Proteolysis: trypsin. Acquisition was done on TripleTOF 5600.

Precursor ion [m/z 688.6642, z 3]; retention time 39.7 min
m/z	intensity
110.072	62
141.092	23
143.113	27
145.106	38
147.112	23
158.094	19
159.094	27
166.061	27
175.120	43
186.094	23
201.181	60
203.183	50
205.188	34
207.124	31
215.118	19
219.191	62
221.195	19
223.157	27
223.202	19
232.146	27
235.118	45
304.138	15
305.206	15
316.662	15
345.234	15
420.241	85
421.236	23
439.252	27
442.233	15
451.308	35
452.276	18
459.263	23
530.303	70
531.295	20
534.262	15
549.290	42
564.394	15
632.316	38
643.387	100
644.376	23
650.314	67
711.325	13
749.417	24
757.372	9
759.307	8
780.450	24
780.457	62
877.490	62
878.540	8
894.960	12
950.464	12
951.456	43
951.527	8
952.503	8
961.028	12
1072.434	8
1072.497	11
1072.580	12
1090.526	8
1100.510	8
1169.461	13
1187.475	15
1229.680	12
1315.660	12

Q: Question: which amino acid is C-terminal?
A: Arginine, i.e. R.

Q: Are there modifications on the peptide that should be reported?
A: Yes, modified as follows: an iTRAQ 8-plex tag on the N-terminus and methylthio (MMTS) blocking on C7.

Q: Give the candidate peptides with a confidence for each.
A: [iTRAQ8plex]-DETVSDC[Methylthio]SPHIANIGR - 99%

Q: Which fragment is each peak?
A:
* 110.072 = Imm-H
* 158.094 = y1-NH3
* 175.120 = y1
* 215.118 = y2-NH3
* 420.241 = b1
* 439.252 = y8++
* 442.233 = y4-NH3
* 459.263 = y4
* 530.303 = y5
* 549.290 = b2
* 632.316 = b3-H2O
* 643.387 = y6
* 780.450 = y7
* 877.490 = y8
* 951.456 = b6
* 1169.461 = b8-H2O
* 1187.475 = b8

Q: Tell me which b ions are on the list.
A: b1, b2, b6 and b8.

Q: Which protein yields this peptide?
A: F-actin-capping protein subunit beta (CAPZB, P47756), residues 200 to 215.